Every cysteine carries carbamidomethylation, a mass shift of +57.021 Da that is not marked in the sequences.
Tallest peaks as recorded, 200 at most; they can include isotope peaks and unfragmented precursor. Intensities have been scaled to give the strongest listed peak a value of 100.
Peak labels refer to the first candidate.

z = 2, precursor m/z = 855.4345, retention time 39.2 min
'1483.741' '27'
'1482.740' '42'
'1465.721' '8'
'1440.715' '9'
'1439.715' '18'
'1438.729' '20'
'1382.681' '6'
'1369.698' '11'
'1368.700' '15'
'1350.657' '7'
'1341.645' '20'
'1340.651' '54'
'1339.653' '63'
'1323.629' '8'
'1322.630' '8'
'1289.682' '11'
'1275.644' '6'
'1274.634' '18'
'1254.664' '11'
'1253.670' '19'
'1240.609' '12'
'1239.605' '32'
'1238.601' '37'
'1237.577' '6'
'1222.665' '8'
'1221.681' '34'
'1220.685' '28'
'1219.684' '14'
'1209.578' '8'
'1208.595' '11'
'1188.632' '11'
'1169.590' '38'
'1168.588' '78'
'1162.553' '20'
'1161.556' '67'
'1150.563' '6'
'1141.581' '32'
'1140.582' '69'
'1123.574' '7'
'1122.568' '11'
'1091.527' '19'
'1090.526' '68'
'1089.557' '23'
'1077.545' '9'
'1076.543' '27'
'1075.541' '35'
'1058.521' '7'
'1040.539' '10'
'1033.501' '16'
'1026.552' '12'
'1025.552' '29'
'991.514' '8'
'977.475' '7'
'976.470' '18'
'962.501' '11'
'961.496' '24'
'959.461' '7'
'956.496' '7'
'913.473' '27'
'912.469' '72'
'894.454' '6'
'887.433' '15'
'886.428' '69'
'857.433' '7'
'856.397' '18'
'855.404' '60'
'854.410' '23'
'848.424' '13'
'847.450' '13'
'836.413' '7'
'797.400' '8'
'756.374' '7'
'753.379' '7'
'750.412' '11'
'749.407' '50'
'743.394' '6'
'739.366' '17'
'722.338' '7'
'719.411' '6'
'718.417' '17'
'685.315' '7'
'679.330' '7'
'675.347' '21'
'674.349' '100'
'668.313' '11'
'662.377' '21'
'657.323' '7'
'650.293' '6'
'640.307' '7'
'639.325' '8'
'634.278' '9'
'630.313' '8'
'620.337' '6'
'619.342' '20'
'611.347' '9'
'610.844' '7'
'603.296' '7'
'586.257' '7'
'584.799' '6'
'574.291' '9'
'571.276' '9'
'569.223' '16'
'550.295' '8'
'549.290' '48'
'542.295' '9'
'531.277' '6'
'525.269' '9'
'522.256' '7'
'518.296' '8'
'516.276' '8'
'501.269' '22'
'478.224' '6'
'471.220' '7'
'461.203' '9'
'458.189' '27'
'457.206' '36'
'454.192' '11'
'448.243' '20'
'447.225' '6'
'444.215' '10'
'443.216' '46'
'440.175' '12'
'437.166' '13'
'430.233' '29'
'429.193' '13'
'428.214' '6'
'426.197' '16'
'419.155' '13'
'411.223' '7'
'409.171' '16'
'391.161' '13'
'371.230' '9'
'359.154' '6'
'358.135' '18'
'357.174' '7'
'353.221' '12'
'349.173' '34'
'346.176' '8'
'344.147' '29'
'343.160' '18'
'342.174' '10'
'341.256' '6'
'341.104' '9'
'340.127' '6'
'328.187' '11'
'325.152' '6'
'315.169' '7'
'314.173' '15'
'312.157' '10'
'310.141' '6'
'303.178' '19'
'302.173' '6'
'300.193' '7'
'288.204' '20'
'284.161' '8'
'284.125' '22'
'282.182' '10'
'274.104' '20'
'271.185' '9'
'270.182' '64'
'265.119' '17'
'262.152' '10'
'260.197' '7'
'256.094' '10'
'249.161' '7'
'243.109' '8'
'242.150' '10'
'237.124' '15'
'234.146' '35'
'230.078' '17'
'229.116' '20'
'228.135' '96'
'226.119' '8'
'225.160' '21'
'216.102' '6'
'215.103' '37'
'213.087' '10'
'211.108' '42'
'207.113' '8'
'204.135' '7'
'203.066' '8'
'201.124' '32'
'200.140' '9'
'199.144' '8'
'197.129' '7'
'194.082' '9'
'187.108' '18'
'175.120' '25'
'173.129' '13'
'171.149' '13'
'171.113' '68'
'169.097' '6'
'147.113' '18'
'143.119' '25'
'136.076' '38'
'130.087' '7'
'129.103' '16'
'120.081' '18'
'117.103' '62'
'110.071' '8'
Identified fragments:
228.135  b2+
912.469  y8+
1140.582  y10+
749.407  y7+
549.290  y5+
1482.740  y13+
211.108  b2-NH3+
136.076  imm. Y
457.206  b4+
234.146  y2+
349.173  y3+
1141.581  y10+ isotope
344.147  internal DID
430.233  y4-H2O+
1025.552  y9+
458.189  internal NDID
1483.741  y13+ isotope
913.473  y8+ isotope
662.377  y6+
448.243  y4+
1253.670  y11+
343.160  internal NDI
147.113  y1+
358.135  internal QND
129.103  y1-H2O+
1368.700  y12+
1026.552  y9+ isotope
440.175  b4-NH3+
750.412  y7+ isotope
1369.698  y12+ isotope
1254.664  y11+ isotope
1122.568  y10-H2O+
200.140  a2+
550.295  y5+ isotope
1465.721  y13-NH3+
284.161  internal SLT-H2O
1123.574  y10-H2O+ isotope
657.323  a6+
685.315  b6+
471.220  internal QNDI
130.087  y1-NH3+
531.277  y5-H2O+
325.152  b3-NH3+
894.454  y8-H2O+
302.173  internal SLT
ID: VQNDIDIYSLTVDSK - 99%
Molecular formula: C74H120N18O28; Intensity explained: 29%; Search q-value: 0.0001; Neutral mass: 1708.854 Da; Order not shown by the fragments: V1-Q2

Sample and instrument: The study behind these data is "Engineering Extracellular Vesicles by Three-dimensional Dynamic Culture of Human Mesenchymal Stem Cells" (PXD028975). Organism(s): Homo sapiens. Digestion: trypsin. Source instrument: Q Exactive HF.